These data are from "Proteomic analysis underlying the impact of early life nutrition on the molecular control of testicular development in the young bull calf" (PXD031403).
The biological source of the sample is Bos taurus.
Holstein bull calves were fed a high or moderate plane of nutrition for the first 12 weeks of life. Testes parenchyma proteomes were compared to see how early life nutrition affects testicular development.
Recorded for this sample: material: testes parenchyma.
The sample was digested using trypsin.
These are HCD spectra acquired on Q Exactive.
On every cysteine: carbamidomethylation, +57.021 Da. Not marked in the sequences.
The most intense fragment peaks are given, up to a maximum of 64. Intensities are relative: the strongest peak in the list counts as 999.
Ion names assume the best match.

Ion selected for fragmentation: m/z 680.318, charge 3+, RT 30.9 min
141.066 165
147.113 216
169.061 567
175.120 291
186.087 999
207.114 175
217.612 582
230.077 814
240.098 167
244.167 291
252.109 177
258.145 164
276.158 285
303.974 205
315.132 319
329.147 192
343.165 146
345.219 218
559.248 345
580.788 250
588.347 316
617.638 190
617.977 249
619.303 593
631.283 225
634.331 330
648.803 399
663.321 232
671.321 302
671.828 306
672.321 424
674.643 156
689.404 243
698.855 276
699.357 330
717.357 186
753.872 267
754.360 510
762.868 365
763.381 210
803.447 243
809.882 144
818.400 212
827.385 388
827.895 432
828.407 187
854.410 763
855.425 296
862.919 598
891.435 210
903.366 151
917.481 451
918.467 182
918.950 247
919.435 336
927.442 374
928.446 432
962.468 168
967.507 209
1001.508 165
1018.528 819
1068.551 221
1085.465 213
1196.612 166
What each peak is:
mz,ion
175.120,y1 +R
345.219,y3 +VA
717.357,y6 +EEN
854.410,y7 +H
967.507,y8 +I
1068.551,y9 +T
1196.612,y10 +Q
634.331,y11++ +A
698.855,y12++ +E
762.868,y13++ +Q
827.385,y14++ +E
862.919,y15++ +A
927.442,y16++ +E
186.087,b2 +GQ
315.132,b3 +E
699.357,y6-H2O
753.872,y13-H2O++
754.360,y13-NH3++
818.400,y14-H2O++
169.061,b2-NH3
674.643,precursor-NH3+++
329.147,internal-QEA
Candidate peptides:
#1 GQEAEQEAQTIHEENVAR [secure, 99%]
Modifications: none; Formula: C82H131N27O34; Calculated monoisotopic mass: 2037.9352 Da; Backbone bonds with an ion: 13 of 17; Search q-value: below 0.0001; Protein's organism: Bos taurus; Residues whose order the peaks leave open: G1-Q2, E13-N15, V16-A17
Likely interfering peptide: DNITNNTAAATVR (2+, m/z 680.84): b2 230.077, b3 343.165, y6 588.347, y8 803.447, y9 917.481, y10 1018.528